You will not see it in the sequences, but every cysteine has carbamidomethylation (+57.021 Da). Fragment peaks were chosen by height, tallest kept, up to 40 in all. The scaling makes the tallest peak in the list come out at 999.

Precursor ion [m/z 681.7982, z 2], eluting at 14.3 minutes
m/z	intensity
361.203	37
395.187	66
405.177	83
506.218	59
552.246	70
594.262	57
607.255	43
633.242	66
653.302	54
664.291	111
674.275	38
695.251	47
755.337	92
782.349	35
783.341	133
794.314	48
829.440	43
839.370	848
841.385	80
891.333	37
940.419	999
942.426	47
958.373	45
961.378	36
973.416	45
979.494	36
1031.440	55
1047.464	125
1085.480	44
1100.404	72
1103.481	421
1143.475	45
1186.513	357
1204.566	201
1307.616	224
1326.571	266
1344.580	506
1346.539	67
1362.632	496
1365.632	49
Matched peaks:
ion	m/z
y_3 +DVK	361.20
y_5 +YE	653.30
y_6 +E	782.35
y_7 +G	839.37
y_8 +T	940.42
y_9 +Y	1103.48
y_9^2	552.25
y_9-H2O	1085.48
y_10-H2O	1186.51
y_10-NH3^2	594.26
b_4-H2O	405.18
b_5-H2O	506.22
Match: GTTYTGEYEDVK
Chance of being right: 99%
Modifications: none
Share of listed intensity explained: 50%
Cleavages seen: 6 of 11
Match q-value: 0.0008
From protein: Glutamate decarboxylase (PDIGIT_LOCUS9837, A0A9W4UKU9)
Residues: 236-247
Taxon: Periconia digitata
Neutral mass: 1361.582 Da
Residues the ladder does not order: G1-T3, Y8-E9, D10-K12

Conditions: Organism of origin: Periconia digitata. The sample: strain: Y3 (CNCM I-4278); material: mycelium. For digestion, trypsin was used. Measurements were performed with timsTOF Pro as the instrument.